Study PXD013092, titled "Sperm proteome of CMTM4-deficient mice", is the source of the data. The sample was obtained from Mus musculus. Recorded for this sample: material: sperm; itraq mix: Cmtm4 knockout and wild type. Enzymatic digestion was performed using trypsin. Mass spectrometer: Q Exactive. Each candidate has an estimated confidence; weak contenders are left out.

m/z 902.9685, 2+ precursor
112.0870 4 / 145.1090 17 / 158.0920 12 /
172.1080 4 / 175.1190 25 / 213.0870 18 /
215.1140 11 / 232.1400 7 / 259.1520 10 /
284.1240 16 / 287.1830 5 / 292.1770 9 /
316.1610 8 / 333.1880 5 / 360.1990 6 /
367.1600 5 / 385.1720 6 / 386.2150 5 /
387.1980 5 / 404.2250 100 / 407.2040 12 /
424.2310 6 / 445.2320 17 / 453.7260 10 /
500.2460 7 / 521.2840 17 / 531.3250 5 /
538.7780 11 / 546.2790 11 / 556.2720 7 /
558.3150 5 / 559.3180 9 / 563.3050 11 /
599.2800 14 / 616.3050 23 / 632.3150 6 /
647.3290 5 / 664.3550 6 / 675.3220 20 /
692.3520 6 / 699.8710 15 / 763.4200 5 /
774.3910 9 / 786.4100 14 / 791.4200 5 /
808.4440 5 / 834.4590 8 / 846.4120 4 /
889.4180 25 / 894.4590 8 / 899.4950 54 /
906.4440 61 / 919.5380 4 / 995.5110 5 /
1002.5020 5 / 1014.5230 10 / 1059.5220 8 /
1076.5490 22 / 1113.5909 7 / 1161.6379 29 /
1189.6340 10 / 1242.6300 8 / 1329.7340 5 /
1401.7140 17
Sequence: (+144.10)-FDREVDIGIPDATGR
Probability correct: 99%
Other candidates: -
PTMs: an iTRAQ 4-plex tag on the N-terminus
Precursor error: -0.7 ppm
Matched intensity: 82%
Protein: Transitional endoplasmic reticulum ATPase (Vcp, Q01853)
Protein positions: 363-377
Species: Mus musculus
Neutral mass: 1803.922 Da
Residues the ladder does not order: P10-D11
Fragment assignments:
m/z 112.0870: R-NH3 immonium
m/z 145.1090: intact tag
m/z 158.0920: y1-NH3
m/z 175.1190: y1
m/z 213.0870: PD internal
m/z 215.1140: y2-NH3
m/z 232.1400: y2
m/z 284.1240: PDA internal
m/z 292.1770: b1
m/z 316.1610: y3-NH3
m/z 333.1880: y3
m/z 385.1720: PDAT internal
m/z 386.2150: y4-H2O
m/z 387.1980: y4-NH3
m/z 404.2250: y4
m/z 407.2040: b2
m/z 500.2460: DREV internal
m/z 538.7780: b8²⁺
m/z 546.2790: b3-NH3
m/z 563.3050: b3
m/z 599.2800: y6-NH3
m/z 616.3050: y6
m/z 664.3550: a4
m/z 675.3220: b4-NH3
m/z 692.3520: b4
m/z 699.8710: y13²⁺
m/z 763.4200: a5
m/z 774.3910: b5-NH3
m/z 786.4100: y8
m/z 791.4200: b5
m/z 889.4180: b6-NH3
m/z 894.4590: precursor-NH3²⁺
m/z 899.4950: y9
m/z 906.4440: b6
m/z 1002.5020: b7-NH3
m/z 1014.5230: y10
m/z 1059.5220: b8-NH3
m/z 1076.5490: b8
m/z 1113.5909: y11
m/z 1161.6379: a9
m/z 1189.6340: b9
m/z 1242.6300: y12
m/z 1401.7140: b11